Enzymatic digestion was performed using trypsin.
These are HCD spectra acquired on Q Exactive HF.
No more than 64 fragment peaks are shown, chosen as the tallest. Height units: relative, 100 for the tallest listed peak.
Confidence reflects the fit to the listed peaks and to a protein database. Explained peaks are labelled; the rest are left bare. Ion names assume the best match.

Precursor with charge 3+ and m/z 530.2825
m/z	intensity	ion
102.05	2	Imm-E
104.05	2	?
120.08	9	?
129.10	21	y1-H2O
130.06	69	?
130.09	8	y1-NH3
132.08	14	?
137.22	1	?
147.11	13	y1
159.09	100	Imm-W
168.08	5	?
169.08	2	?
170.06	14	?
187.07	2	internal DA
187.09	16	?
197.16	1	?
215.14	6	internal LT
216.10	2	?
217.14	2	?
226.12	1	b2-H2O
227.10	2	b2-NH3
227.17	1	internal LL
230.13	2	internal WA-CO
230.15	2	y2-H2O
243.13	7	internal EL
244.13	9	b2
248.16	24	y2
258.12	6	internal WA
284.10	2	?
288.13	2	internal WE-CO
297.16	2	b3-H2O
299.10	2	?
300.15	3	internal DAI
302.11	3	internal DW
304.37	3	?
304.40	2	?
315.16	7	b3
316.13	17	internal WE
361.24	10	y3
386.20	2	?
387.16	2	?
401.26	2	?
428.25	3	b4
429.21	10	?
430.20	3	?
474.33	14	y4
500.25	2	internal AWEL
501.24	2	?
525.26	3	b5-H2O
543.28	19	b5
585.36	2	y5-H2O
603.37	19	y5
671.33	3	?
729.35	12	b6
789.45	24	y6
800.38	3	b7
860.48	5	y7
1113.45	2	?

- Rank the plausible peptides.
  #1 KDAIDWAWELLTK (prob. 99%)

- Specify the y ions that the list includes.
  y1, y2, y3, y4, y5, y6 and y7.

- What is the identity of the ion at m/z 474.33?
  It is y4 at m/z 474.33: the last 4 residues (LLTK), charge 1+.

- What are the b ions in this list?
  b2, b3, b4, b5, b6 and b7.